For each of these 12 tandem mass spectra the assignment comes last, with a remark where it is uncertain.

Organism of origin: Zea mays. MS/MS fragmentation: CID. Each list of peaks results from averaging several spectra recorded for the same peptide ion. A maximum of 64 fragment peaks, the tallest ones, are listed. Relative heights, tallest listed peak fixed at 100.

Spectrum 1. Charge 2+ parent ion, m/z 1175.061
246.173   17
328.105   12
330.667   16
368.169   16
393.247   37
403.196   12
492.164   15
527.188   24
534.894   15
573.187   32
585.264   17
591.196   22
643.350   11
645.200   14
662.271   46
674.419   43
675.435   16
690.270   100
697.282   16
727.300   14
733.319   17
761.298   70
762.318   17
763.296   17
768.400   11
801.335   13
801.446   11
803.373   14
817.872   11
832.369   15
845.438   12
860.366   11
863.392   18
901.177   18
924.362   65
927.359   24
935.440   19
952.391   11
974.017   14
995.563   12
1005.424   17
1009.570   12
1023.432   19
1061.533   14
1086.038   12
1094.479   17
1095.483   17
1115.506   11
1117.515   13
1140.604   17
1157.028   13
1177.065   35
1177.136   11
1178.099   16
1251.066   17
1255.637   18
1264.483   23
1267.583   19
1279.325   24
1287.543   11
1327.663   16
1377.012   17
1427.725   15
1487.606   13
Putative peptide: DM[Oxidation]EGAAVAYVADMFSTPAIFVK
Est. probability: 99%
Calculated mass: 2348.1069 Da
Cleavages seen: 13 of 21
Peak identities: 246.17 y2, 393.25 y3, 573.19 b6-H2O, 591.20 b6, 662.27 a7, 674.42 y6, 690.27 b7, 733.32 a8, 761.30 b8, 845.44 y8-NH3, 860.37 b9-CH4SO, 924.36 b9, 1005.42 b10-H2O, 1009.57 y9, 1023.43 b10, 1094.48 b11, 1095.48 b11 13C, 1117.52 y21^2, 1140.60 y10, 1255.64 y11, 1487.61 b14

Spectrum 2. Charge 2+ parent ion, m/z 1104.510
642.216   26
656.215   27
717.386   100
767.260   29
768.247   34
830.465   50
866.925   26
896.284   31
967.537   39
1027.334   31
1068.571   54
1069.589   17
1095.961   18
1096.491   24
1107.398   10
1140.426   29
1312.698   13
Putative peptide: DEC[Carbamidomethyl]AYQEMITHLPLC[Carbamidomethyl]SIK
Est. probability: 90%
Calculated mass: 2207.0061 Da
Cleavages seen: 8 of 17
Peak identities: 717.39 y6, 767.26 b6, 830.47 y7, 866.93 y14^2, 896.28 b7, 967.54 y8, 1027.33 b8, 1068.57 y9, 1069.59 y9 13C, 1095.96 precursor-NH3^2, 1140.43 b9, 1312.70 y11

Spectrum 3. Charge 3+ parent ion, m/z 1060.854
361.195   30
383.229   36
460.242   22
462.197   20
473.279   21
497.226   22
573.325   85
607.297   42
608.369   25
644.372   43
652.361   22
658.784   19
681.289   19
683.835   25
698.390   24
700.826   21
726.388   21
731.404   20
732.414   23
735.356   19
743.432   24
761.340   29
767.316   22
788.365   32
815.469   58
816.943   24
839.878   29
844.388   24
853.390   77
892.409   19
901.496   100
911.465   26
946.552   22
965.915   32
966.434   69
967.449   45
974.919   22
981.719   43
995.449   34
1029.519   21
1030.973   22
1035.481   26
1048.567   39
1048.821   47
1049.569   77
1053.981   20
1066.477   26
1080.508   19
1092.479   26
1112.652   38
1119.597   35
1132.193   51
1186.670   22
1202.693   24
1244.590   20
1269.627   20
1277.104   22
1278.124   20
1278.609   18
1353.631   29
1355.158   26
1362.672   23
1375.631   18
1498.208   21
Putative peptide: AISN[Deamidated]AGLESSHVDFFEINEAFSAVALANQK
Est. probability: 90%
Calculated mass: 3179.5411 Da
Cleavages seen: 11 of 29
Peak identities: 460.24 y4, 462.20 internal-NEAF, 497.23 b6-H2O, 573.33 y5, 644.37 y6, 726.39 y7-NH3, 743.43 y7, 844.39 b9, 853.39 b16^2, 901.50 y9, 1048.57 y10, 1119.60 y11, 1277.10 y23^2, 1353.63 y25-NH3^2, 1362.67 y13

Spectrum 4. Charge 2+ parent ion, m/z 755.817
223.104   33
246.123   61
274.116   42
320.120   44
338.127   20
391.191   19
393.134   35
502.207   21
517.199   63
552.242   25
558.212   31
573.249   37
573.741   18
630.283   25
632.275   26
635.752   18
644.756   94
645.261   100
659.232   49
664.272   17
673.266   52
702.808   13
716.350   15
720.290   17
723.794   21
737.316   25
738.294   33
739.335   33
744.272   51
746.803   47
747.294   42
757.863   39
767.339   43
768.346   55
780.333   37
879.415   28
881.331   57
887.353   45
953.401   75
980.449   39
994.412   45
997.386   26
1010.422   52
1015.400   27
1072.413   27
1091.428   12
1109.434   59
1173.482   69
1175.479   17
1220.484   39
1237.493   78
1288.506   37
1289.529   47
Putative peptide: C[Carbamidomethyl]LQDIHGEGYDGF
Est. probability: 99%
Calculated mass: 1509.6194 Da
Cleavages seen: 10 of 12
Peak identities: 223.10 y2, 246.12 a2, 274.12 b2, 320.12 y3-H2O, 338.13 y3, 393.13 internal-GYDG, 517.20 b4, 558.21 y5, 630.28 b5, 635.75 b11-H2O^2, 644.76 b11^2, 645.26 b11^2 13C, 673.27 b12^2, 739.34 a6, 744.27 y7, 746.80 precursor-H2O^2, 747.29 precursor-NH3^2, 767.34 b6, 881.33 y8, 953.40 b8, 994.41 y9, 1010.42 b9, 1091.43 y10-H2O, 1109.43 y10, 1173.48 b10, 1237.49 y11, 1288.51 b11, 1289.53 b11 13C

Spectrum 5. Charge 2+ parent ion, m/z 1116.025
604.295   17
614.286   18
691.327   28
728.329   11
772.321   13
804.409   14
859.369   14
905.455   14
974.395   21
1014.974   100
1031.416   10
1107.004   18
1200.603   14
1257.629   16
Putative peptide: AMPSGGLNMDGPPTTLSGTGVDR
Est. probability: 90%
Calculated mass: 2230.0358 Da
Cleavages seen: 10 of 22
Peak identities: 604.30 y6, 614.29 b7, 691.33 y7, 728.33 b8, 804.41 y8, 859.37 b9, 905.46 y9, 974.40 b10, 1014.97 y21^2, 1031.42 b11, 1107.00 precursor-H2O^2, 1200.60 y12, 1257.63 y13

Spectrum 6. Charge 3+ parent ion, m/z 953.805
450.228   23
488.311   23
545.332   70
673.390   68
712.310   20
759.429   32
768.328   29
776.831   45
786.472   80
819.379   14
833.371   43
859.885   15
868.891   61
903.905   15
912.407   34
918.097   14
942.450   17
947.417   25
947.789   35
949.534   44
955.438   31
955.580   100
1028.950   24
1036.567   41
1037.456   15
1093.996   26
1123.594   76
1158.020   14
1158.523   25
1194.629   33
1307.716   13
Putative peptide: ASYKPIVEC[Carbamidomethyl]C[Carbamidomethyl]GGTELASSYIQGSLLR
Est. probability: 90%
Calculated mass: 2858.3943 Da
Cleavages seen: 12 of 25
Peak identities: 450.23 b4, 488.31 y4, 545.33 y5, 673.39 y6, 712.31 b13^2, 759.43 b7, 776.83 b14^2, 786.47 y7, 833.37 b15^2, 859.89 b16-H2O^2, 868.89 b16^2, 912.41 b17^2, 947.42 b18-NH3^2, 947.79 precursor-H2O^3, 949.53 y8, 1036.57 y9, 1037.46 b19^2, 1094.00 b20^2, 1123.59 y10, 1158.02 b21^2, 1158.52 b21^2 13C, 1194.63 y11, 1307.72 y12

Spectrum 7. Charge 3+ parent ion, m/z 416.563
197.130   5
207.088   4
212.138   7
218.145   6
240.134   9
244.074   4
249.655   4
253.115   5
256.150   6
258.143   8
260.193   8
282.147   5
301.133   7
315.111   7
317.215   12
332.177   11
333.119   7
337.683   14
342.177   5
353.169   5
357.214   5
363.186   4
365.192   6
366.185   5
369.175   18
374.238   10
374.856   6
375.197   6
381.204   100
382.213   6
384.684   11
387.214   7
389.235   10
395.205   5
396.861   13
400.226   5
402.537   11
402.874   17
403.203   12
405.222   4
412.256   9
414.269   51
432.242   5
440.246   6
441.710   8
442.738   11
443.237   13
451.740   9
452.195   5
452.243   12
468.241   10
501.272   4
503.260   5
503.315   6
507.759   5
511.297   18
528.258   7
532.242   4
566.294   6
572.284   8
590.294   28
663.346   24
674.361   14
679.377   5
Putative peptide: AVAQAQLQYQK
Est. probability: 60%
Peak identities: 258.14 y2-NH3, 353.17 b4-NH3, 566.29 y4, 679.38 y5

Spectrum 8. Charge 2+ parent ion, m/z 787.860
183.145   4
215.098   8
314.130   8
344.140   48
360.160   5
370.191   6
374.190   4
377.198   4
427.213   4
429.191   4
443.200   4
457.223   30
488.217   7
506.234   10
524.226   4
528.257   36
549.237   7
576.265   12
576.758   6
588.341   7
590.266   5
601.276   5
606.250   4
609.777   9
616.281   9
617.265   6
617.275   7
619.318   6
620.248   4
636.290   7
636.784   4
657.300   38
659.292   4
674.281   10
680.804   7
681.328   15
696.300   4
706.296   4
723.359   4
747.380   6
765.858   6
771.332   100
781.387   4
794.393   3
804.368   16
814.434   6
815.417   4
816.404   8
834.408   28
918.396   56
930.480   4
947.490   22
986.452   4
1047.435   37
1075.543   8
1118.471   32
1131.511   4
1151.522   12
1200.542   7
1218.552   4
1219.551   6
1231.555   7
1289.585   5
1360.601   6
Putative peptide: DVELAEFPGEQHGF
Est. probability: 99%
Calculated mass: 1573.7049 Da
Cleavages seen: 10 of 13
Peak identities: 215.10 b2, 344.14 b3, 360.16 y3, 443.20 internal-ELAE, 457.22 b4, 488.22 y4, 524.23 y9^2, 528.26 b5, 549.24 internal-PGEQH, 606.25 internal-PGEQHG, 616.28 y11^2, 617.27 y5, 657.30 b6, 674.28 y6, 680.80 y12^2, 696.30 b13-H2O^2, 771.33 y7, 804.37 b7, 918.40 y8, 1047.44 y9, 1118.47 y10, 1231.56 y11, 1360.60 y12

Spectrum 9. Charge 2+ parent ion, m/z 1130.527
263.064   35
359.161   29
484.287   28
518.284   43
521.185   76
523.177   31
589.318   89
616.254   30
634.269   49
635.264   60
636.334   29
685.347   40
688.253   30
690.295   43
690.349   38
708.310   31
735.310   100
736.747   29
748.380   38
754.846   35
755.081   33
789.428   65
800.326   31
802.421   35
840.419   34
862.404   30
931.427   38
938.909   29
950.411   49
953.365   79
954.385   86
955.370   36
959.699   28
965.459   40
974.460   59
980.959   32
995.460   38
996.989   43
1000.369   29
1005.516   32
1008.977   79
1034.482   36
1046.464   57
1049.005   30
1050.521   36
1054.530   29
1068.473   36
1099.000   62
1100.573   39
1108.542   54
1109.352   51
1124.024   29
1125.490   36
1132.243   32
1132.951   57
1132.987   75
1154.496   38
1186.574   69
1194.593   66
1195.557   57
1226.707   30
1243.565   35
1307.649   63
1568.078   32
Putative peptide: DEFELTM[Oxidation]ALSGC[Carbamidomethyl]TSLAEITR
Est. probability: 90%
Calculated mass: 2259.0399 Da
Cleavages seen: 9 of 19
Peak identities: 518.28 y4, 521.19 b4, 589.32 y5, 616.25 b5-H2O, 634.27 b5, 735.31 b6, 754.85 y14-NH3^2, 789.43 y7, 953.37 b8, 954.39 b8 13C, 1050.52 y9, 1194.59 y11, 1307.65 y12

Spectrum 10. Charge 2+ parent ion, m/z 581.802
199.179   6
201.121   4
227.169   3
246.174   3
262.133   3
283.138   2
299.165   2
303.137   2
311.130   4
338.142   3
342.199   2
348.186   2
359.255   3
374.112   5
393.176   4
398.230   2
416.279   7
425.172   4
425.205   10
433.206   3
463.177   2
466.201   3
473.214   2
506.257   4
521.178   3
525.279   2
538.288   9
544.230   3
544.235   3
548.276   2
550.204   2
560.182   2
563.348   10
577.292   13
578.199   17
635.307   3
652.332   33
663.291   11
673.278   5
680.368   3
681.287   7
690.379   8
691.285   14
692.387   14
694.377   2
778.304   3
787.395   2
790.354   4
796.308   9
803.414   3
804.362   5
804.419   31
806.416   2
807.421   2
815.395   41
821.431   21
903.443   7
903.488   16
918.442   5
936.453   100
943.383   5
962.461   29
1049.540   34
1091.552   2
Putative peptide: AGMVNLALMDK
Est. probability: 90%
Calculated mass: 1161.5886 Da
Cleavages seen: 8 of 10
Peak identities: 262.13 y2, 393.18 y3, 473.21 b5, 506.26 y4, 577.29 y5, 690.38 y6, 787.40 y7-NH3, 804.42 y7, 903.49 y8, 1091.55 y10

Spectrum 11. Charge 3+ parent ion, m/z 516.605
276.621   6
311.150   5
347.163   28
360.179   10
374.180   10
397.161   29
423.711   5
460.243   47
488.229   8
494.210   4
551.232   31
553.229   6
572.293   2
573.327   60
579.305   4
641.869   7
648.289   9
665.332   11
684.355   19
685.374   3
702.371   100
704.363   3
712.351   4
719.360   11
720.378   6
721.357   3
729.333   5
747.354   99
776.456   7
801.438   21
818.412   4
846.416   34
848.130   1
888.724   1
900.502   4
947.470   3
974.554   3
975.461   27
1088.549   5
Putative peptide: C[Carbamidomethyl]VHPGPVVELLDGR
Est. probability: 99%
Calculated mass: 1546.7926 Da
Cleavages seen: 9 of 13
Peak identities: 347.16 y3, 374.18 b7^2, 397.16 b3, 423.71 b8^2, 460.24 y4, 488.23 b9^2, 494.21 b4, 551.23 b5, 573.33 y5, 579.31 internal-PGPVVE, 648.29 b6, 684.36 y6-H2O, 685.37 y13-H2O^2, 702.37 y6, 719.36 a7, 729.33 b7-H2O, 747.35 b7, 801.44 y7, 818.41 a8, 846.42 b8, 900.50 y8, 947.47 a9, 975.46 b9, 1088.55 b10

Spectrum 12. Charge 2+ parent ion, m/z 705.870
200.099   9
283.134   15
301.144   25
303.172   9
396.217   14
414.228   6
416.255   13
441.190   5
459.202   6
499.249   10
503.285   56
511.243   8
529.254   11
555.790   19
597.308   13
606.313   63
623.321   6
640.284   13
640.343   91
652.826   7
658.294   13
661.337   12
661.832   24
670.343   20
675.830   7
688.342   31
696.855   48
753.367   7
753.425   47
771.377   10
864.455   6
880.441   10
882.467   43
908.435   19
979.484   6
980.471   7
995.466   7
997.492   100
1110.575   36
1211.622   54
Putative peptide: AQTIDELHSLQR
Est. probability: 99%
Calculated mass: 1409.7263 Da
Cleavages seen: 10 of 11
Peak identities: 200.10 b2, 283.13 b3-H2O, 301.14 b3, 303.17 y2, 396.22 b4-H2O, 414.23 b4, 416.26 y3, 459.20 internal-TIDE, 499.25 y8^2, 503.29 y4, 511.24 b5-H2O, 529.25 b5, 555.79 y9^2, 597.31 y10-H2O^2, 606.31 y10^2, 623.32 y5-NH3, 640.28 b6-H2O, 640.34 y5, 658.29 b6, 661.34 y11-H2O^2, 661.83 y11-NH3^2, 670.34 y11^2, 696.86 precursor-H2O^2, 753.37 b7-H2O, 753.43 y6, 771.38 b7, 864.46 y7-H2O, 880.44 a8, 882.47 y7, 908.44 b8, 979.48 y8-H2O, 980.47 y8-NH3, 995.47 b9, 997.49 y8, 1110.58 y9, 1211.62 y10